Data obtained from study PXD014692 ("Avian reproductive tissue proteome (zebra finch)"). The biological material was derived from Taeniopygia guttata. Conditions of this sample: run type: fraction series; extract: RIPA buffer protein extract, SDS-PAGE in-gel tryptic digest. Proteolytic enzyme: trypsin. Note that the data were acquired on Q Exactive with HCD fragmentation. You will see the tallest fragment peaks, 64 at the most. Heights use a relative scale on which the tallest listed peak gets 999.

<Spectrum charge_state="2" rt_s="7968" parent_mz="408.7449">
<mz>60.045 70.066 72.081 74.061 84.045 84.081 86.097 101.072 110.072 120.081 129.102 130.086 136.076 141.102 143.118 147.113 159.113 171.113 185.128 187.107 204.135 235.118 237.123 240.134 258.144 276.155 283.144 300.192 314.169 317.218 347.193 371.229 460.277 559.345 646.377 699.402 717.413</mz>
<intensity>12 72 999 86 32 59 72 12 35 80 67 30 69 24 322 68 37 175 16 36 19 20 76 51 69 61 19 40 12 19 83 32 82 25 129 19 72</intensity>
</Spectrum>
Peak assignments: y1 = 147.113; y2 = 276.155; y3 = 347.193; y4 = 460.277; y5 = 559.345; y6 = 646.377; y7 = 717.413; b2 = 171.113; b3 = 258.144; y1-H2O = 129.102; y1-NH3 = 130.086; y7-H2O = 699.402; b3-H2O = 240.134; a2 = 143.118; SV-CO internal = 159.113; LA internal = 185.128; SV internal = 187.107; SVL internal = 300.192; LAE internal = 314.169; ASVL internal = 371.229; immonium S = 60.045; immonium V = 72.081; immonium E-H2O = 84.045; immonium K-NH3 = 84.081; immonium L/I = 86.097
Sequence: VASVLAEK
Est. probability: 0.99
Formula: C36H65N9O12; Protein's organism: Taeniopygia guttata; Precursor neutral mass: 815.475 Da; Termini: one end was not made by the enzyme; Residues the ladder does not order: none